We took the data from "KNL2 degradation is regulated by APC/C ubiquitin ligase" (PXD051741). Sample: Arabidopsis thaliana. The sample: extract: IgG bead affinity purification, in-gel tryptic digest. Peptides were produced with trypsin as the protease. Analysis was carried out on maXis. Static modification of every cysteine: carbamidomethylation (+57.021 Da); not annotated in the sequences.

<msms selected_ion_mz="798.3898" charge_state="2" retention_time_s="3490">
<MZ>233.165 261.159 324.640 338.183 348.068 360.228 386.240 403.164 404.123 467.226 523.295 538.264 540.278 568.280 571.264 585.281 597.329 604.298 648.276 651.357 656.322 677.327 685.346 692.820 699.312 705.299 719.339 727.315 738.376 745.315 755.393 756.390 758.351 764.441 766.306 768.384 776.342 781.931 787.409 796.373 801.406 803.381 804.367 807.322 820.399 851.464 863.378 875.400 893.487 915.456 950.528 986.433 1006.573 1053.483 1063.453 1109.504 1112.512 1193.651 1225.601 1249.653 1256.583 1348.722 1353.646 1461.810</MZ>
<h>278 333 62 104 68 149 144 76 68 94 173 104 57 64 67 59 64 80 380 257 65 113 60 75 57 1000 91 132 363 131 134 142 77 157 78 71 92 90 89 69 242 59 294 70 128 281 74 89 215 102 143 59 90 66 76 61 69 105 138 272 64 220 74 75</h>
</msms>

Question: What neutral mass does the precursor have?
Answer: A neutral mass of 1594.765 Da follows from (m/z − 1.00728) × 2.

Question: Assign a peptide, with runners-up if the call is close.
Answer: ELCDQVLSLAEYR, 99%

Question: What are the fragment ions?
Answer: {"338.183": "y2", "403.164": "b3", "404.123": "internal CDQ", "467.226": "y3", "538.264": "y4", "651.357": "y5", "677.327": "y11++", "727.315": "b6-H2O", "738.376": "y6", "745.315": "b6", "851.464": "y7", "950.528": "y8", "1112.512": "b10-NH3", "1353.646": "y11"}
Probably co-isolated: LFVTNDAATIVNELEIQHPAAK (3+, m/z 798.76): b2 261.159, b3 360.228, y4 386.240, y5 523.295, y7 764.441, y8 893.487, y9 1006.573, y11 1249.653, y12 1348.722, y13 1461.810